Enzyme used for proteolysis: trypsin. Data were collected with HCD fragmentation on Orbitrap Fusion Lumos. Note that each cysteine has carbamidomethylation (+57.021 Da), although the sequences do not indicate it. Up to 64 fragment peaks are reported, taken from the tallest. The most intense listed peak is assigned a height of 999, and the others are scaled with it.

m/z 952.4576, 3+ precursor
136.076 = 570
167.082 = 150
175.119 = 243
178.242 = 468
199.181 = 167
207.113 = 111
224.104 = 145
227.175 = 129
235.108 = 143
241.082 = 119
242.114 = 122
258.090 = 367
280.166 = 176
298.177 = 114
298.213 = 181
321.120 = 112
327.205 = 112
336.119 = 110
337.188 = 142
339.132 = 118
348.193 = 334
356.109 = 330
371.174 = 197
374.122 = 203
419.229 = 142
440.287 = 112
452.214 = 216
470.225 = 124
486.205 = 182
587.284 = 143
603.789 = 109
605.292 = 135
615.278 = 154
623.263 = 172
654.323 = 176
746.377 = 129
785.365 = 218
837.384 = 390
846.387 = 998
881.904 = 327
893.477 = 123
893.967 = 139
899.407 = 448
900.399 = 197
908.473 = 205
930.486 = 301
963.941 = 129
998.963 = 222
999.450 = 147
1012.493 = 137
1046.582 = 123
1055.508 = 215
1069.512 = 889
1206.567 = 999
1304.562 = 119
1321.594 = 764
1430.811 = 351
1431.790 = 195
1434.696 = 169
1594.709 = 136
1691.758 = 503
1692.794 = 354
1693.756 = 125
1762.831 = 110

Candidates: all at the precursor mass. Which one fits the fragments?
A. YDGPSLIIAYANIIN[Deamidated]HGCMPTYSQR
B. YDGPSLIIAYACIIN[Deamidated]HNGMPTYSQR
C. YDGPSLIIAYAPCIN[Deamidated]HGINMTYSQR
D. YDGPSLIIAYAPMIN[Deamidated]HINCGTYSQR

Choose C, YDGPSLIIAYAPCIN[Deamidated]HGINMTYSQR. b and y ions matched: 11 for A, 12 for B, 20 for C and 12 for D.

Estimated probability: 99%
Matched peaks:
175.12  y_1
654.32  y_5
785.37  y_6
899.41  y_7
1012.49  y_8
1069.51  y_9
1206.57  y_10
603.79  y_10²⁺
1321.59  y_11
1434.70  y_12
1594.71  y_13
1691.76  y_14
846.39  y_14²⁺
1762.83  y_15
881.90  y_15²⁺
998.96  y_17²⁺
1055.51  y_18²⁺
336.12  b_3
746.38  b_7
930.49  b_9
1304.56  y_11-NH3
837.38  y_14-H2O²⁺
615.28  b_6-H2O
199.18  internal LI-CO
207.11  internal AY-CO
224.10  internal GPS-H2O
227.18  internal LI
235.11  internal AY
242.11  internal GPS
258.09  internal PC
280.17  internal PSL-H2O
298.18  internal PSL
298.21  internal IIA
348.19  internal IAY
371.17  internal PCI
419.23  internal IAYA
486.21  internal PCIN[Deamidated]
623.26  internal PCIN[Deamidated]H
136.08  imm(Y)